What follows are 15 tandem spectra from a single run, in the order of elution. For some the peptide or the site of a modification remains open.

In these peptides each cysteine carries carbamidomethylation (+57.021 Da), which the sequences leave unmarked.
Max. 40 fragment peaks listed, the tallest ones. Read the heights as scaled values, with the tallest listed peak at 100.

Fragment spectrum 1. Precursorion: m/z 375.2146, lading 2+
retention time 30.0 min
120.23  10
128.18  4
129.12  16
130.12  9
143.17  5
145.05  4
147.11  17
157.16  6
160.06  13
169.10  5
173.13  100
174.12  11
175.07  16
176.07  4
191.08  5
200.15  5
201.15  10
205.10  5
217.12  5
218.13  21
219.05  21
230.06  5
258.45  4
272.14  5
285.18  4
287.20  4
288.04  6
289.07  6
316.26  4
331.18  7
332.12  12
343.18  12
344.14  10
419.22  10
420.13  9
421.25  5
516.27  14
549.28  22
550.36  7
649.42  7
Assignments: y1 +K 147.11 | y2 +A 218.13 | y3 +I 331.18 | y5 +SM 549.28 | b2 +SL 201.15 | b3 +S 288.04 | b4 +M 419.22 | y1-H2O 129.12 | y2-H2O 200.15 | a2 173.13 | y5 13C 550.36
Proposed peptide: SLSMIAK
Posterior probability: 0.99
Explained intensity: 50%
Cleavages seen: 5 of 6
From protein: Methionine--tRNA ligase (metG, A0AAX3WCV8)
Order taken from the database: S1-L2

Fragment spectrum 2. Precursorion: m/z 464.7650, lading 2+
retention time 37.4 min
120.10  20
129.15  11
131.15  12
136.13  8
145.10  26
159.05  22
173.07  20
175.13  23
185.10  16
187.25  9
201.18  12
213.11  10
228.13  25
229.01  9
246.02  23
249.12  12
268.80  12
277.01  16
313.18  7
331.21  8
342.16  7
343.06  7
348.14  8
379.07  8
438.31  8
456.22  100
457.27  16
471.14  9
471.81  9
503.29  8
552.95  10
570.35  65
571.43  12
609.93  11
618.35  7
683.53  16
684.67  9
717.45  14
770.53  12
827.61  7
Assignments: y1 +R 175.13 | y5 570.35 | y7 +SL 770.53 | y8 +G 827.61 | b2 +TG 159.05 | y4-H2O 438.31 | a2 131.15 | b3-H2O or y2-H2O 228.13 | y2 or b3 246.02 | y6 or b7 683.53 | y5 13C 571.43
Proposed peptide: TGSLNPLAR
Posterior probability: 0.99
Explained intensity: 35%
Cleavages seen: 4 of 8
From protein: DNA ligase (ligA, A9VWA4)
Order taken from the database: S3-L4, N5-A8

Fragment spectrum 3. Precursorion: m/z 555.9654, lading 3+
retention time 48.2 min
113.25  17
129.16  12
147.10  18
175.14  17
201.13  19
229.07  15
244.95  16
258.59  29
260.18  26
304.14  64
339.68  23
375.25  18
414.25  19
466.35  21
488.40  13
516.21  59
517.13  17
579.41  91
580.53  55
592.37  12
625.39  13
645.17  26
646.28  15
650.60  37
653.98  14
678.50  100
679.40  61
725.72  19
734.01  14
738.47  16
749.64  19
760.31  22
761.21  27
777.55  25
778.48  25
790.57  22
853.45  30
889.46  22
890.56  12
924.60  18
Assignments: y1 +R 175.14 | y2 +E 304.14 | y4 +PD 516.21 | y4++ 258.59 | y5 +E 645.17 | y6 +D 760.31 | y7 +E 889.46 | b4 466.35 | b5 +L 579.41 | b6 +V 678.50 | b6++ 339.68 | b7 +V 777.55 | a1 129.16 | y4 13C 517.13 | y7 13C 890.56
Proposed peptide: RPVILVVEDEPDER
Posterior probability: 0.99
Explained intensity: 49%
Cleavages seen: 9 of 13
From protein: Response regulator (BK022_16860, A0A1S1P3W7)
Order taken from the database: R1-I4, P11-D12

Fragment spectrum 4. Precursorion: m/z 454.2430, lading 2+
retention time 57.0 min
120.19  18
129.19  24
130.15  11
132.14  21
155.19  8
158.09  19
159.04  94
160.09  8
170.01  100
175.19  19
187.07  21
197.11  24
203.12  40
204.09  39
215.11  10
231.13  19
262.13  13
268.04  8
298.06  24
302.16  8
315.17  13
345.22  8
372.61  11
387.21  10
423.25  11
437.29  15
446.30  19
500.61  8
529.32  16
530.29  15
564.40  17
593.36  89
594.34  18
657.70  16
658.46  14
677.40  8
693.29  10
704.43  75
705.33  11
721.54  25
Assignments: y1 +R 175.19 | y3 +GL 345.22 | y4 +T 446.30 | y5 +F 593.36 | y6 +Q 721.54 | b2 +WQ 315.17 | y1-NH3 158.09 | y6-NH3 704.43 | b2-NH3 298.06 | imm. F 120.19 | y5 13C 594.34 | y6-NH3 13C 705.33
Proposed peptide: WQFTGLR
Posterior probability: 0.99
Explained intensity: 36%
Cleavages seen: 5 of 6
Order taken from the database: G5-L6

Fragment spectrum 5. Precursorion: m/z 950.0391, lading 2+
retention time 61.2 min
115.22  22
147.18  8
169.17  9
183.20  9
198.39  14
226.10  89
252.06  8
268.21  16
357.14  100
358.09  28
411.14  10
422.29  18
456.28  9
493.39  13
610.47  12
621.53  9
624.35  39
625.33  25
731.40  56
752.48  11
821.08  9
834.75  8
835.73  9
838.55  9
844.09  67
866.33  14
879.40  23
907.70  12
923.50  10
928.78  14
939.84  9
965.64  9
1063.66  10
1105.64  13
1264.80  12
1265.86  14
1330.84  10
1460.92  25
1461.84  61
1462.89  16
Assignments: y1 +K 147.18 | y3 +PI 357.14 | y4 +V 456.28 | y6 +PA 624.35 | y7 +Q 752.48 | y12 1264.80 | y14 +PV 1460.92 | y14++ 731.40 | y17++ +APQ 879.40 | b5-NH3 422.29 | a2 115.22 | a5 411.14 | y16-H2O++ or b9 834.75 | y3 13C 358.09
Proposed peptide: AAAPQPVAQEALQPAVPIK
Posterior probability: 0.99
Explained intensity: 43%
Cleavages seen: 8 of 18
From protein: Transcriptional regulatory protein mucR (mucR, A0A2N9AZ28)
Order taken from the database: A3-Q5, P6-V7, A8-L12, P14-A15, P17-I18

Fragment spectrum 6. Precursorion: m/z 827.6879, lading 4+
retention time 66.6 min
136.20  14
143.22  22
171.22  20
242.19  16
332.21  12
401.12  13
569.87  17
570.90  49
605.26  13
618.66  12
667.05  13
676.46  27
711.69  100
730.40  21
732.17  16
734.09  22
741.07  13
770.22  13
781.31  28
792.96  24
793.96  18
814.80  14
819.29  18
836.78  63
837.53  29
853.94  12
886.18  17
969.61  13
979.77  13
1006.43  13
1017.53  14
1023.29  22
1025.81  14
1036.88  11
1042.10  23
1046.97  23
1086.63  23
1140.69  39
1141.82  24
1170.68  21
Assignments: y7 730.40 | y11 1140.69 | y11++ 570.90 | y14++ +PAL 711.69 | y15++ +Y 792.96 | y16++ +S 836.78 | y17++ +V 886.18 | y19++ +DW 1036.88 | y28+++ 1023.29 | y29+++ +A 1046.97 | b2 +AV 171.22 | b3 +A 242.19 | b9 969.61 | b13++ 676.46 | b15++ +WV 819.29 | a2 143.22 | imm. Y 136.20 | y11 13C 1141.82
Proposed peptide: AVAAYLKDHPAVDWVSYPALPGQKGEALANR
Posterior probability: 0.90
Explained intensity: 59%
Cleavages seen: 11 of 30
Order taken from the database: A1-V2, A4-H9, P10-V12, P18-L20, P21-K24, G25-R31

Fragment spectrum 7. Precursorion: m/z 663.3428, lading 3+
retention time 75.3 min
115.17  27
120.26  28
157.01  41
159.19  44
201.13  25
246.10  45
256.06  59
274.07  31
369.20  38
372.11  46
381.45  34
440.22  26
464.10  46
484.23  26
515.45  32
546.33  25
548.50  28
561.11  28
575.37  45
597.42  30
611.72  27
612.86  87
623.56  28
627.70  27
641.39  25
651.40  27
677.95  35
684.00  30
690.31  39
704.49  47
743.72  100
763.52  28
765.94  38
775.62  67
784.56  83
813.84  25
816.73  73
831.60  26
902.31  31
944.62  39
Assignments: y7 743.72 | y9 +SN 944.62 | b3 +DAS 274.07 | b9 902.31 | b13++ 623.56 | y14-H2O++ 684.00 | b3-H2O 256.06 | b4-H2O 369.20 | a2 159.19 | a3 246.10
Proposed peptide: DASICGLGQAASNPVSTVIK
Posterior probability: 0.60

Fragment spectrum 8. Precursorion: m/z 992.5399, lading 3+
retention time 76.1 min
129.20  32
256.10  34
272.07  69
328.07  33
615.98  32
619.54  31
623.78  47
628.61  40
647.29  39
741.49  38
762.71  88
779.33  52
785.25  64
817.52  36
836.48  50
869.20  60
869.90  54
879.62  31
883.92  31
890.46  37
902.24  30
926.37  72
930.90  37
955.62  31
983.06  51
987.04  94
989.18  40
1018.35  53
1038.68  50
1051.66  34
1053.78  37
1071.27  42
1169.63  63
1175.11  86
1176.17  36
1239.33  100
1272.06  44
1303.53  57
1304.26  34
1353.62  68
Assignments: y17++ 890.46 | y18++ +A 926.37 | y20++ +AL 1018.35 | y21++ +A 1053.78 | y23++ +IE 1175.11 | y24++ +E 1239.33 | y25++ +K 1303.53 | y25+++ 869.20 | y26+++ +V 902.24 | b3 +AEA 272.07 | b7 741.49
Proposed peptide: AEAVKEIEAALAAGEPEKPSPANITLVTR
Posterior probability: 0.90
Explained intensity: 33%
Cleavages seen: 9 of 28
Order taken from the database: A1-A3, A10-L11, A13-R29

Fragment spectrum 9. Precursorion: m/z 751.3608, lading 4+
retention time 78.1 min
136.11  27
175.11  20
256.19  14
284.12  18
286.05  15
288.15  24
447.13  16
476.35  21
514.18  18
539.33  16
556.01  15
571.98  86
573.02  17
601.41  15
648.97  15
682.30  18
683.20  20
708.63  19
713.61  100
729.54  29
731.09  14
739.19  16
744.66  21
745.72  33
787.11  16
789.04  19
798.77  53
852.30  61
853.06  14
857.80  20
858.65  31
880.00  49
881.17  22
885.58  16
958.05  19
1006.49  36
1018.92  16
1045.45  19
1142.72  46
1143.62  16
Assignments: y1 +R 175.11 | y2 +L 288.15 | y4 +PE 514.18 | y7 +WGK 885.58 | y8 +C 1045.45 | y9 +P 1142.72 | y9++ 571.98 | y11++ +PW 713.61 | y13++ +GL 798.77 | y14++ +Y 880.00 | y16++ +DY 1018.92 | b8 852.30 | y6-NH3 682.30 | imm. Y 136.11 | y9 13C 1143.62
Proposed peptide: APKDDPEVGGDYYGLPWPCWGKPELR
Posterior probability: 0.90
Explained intensity: 54%
Cleavages seen: 11 of 25
Order taken from the database: A1-V8, D11-Y12, G14-L15, P16-W17, W20-K22, P23-E24

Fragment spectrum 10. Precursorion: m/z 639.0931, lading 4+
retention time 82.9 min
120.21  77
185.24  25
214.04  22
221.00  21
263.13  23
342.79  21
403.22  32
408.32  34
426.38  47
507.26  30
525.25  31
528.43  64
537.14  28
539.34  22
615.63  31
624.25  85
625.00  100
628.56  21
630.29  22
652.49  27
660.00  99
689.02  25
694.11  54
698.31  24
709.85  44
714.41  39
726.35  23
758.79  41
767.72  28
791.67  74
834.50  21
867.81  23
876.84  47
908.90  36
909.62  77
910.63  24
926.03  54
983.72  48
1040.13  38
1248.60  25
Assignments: y11++ 660.00 | y12++ +V 709.85 | y16++ 908.90 | b6 525.25 | b10 909.62 | b16++ 758.79 | y4-H2O 539.34 | b6-H2O 507.26 | b10 13C 910.63
Proposed peptide: VSGPAILVGDLNVAPLEHDVWSHK
Posterior probability: 0.90
Explained intensity: 25%
Cleavages seen: 6 of 23
Order taken from the database: V1-I6, L7-V8, G9-D10, L11-N12, A14-L16, E17-K24

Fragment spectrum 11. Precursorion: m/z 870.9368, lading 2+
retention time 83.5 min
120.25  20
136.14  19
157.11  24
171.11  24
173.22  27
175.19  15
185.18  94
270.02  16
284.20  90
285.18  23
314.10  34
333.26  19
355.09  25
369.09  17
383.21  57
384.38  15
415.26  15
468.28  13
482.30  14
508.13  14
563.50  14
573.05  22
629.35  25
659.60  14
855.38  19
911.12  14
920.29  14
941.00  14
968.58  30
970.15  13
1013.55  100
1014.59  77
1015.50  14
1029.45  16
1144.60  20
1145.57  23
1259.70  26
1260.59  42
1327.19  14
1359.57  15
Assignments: y1 +R 175.19 | y3 +AS 333.26 | y9 1013.55 | y10 +M 1144.60 | y10++ 573.05 | y11 +D 1259.70 | b2 +AL 185.18 | b3 +V 284.20 | b4 +V 383.21 | b5 +V 482.30 | a2 or y1-H2O 157.11 | imm. F 120.25 | imm. Y 136.14 | b4 13C 384.38 | y9 13C 1014.59
Proposed peptide: ALVVVDMPFGSYEASR
Posterior probability: 0.99
Explained intensity: 56%
Cleavages seen: 8 of 15
From protein: 3-methyl-2-oxobutanoate hydroxymethyltransferase (panB, A9W3L5)
Order taken from the database: A1-L2, P8-E13, A14-S15

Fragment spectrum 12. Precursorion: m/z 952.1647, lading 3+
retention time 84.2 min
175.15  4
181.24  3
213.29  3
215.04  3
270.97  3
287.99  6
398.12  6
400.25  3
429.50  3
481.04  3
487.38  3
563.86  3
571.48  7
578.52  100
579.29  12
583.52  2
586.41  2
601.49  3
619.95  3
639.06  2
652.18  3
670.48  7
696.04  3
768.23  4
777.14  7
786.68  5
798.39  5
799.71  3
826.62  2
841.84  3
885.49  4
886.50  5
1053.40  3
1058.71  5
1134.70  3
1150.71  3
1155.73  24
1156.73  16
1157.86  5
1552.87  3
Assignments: y1 +R 175.15 | y5 571.48 | y6 +V 670.48 | y9 +PYQ 1058.71 | y10 +P 1155.73 | y10++ 578.52 | y15 1552.87 | y15++ 777.14 | b5 586.41 | b8 +TVV 885.49 | b12++ 601.49 | b16++ 786.68 | y10 13C 1156.73
Proposed peptide: GLHDYTVVTGTGTPDGGAPPYQVVALLR
Posterior probability: 0.90
Explained intensity: 66%
Cleavages seen: 10 of 27
Order taken from the database: G1-Y5, T6-V8, T9-G12, P14-G16, G17-A18, P20-Q22, V24-L27

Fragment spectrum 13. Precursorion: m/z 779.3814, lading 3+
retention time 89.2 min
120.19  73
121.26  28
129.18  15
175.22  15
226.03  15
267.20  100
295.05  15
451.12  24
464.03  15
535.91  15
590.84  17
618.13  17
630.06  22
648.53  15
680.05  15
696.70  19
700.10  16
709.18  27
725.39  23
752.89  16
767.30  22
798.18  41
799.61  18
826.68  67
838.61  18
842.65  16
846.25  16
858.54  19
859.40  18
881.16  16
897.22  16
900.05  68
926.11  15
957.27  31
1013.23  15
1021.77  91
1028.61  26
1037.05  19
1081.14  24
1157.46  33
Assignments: y1 +R 175.22 | y3 +FE 451.12 | y6 +YED 858.54 | y8 +GI 1028.61 | y9 +E 1157.46 | y11++ +LK 700.10 | y13++ +PV 798.18 | y14++ +G 826.68 | y15++ +F 900.05 | y16++ +N 957.27 | y17++ +E 1021.77 | b2 +FF 295.05 | b6-NH3 725.39 | a2 267.20 | imm. F 120.19
Proposed peptide: FFENFGPVLKEGIYEDFER
Posterior probability: 0.99
Explained intensity: 59%
Cleavages seen: 11 of 18
From protein: Chaperone protein HtpG (htpG, A9W1H7)
Order taken from the database: P7-V8, L9-K10, G12-I13, Y14-D16, F17-E18

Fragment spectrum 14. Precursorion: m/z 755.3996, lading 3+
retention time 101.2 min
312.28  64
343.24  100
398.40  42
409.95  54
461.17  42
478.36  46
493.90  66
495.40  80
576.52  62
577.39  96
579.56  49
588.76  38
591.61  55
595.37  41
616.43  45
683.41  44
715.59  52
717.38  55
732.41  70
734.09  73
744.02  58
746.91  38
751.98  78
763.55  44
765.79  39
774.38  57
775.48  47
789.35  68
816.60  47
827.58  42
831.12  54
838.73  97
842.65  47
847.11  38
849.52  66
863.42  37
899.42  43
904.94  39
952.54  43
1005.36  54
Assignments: y3 +PAR 343.24 | y7 849.52 | y12++ 732.41 | y14++ +VL 838.73
Proposed peptide: GGFDLVVLHQVLHYLDDPAR
Posterior probability: 0.90
Explained intensity: 15%
Cleavages seen: 4 of 19
Order taken from the database: G1-V6, V7-L8, H9-H13, Y14-D17, P18-R20

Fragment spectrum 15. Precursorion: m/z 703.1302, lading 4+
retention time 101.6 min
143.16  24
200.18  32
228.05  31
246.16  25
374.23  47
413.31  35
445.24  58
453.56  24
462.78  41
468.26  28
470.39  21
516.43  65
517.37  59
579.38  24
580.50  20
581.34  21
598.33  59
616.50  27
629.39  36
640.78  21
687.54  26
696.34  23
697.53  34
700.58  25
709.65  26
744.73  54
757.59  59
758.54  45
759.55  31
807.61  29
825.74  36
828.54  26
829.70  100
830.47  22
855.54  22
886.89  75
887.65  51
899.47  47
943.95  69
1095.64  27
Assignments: y2 +VK 246.16 | y5 +EAA 517.37 | y6 +V 616.50 | y7 +A 687.54 | y8 +A 758.54 | y16++ 744.73 | y18++ +GI 829.70 | y19++ +D 886.89 | y20++ +L 943.95 | y20+++ 629.39 | b3++ +QVG 143.16 | b6 +SLI 598.33 | y9-H2O 855.54 | b5-NH3 468.26 | b6-NH3 581.34 | b8-H2O 807.61 | a2 200.18 | b7 or b14++ 697.53
Proposed peptide: QVGSLIVQVLDGIAEKGDGGDAAVEAAVK
Posterior probability: 0.99
Explained intensity: 50%
Cleavages seen: 11 of 28
From protein: Serine hydroxymethyltransferase (glyA, A9VYW6)
Order taken from the database: Q1-G3, S4-I6, V7-V9, G12-I13, A14-D21, E25-A27, V28-K29

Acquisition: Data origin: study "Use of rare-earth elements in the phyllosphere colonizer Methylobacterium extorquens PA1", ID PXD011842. Sample from Methylorubrum extorquens PA1. Recorded for this sample: strain: PA1; material: bacterial cells. Proteolysis: trypsin. Peptides were fragmented with HCD and the spectra were recorded on Orbitrap Fusion. The fragment scans are low resolution (about ±0.5 m/z).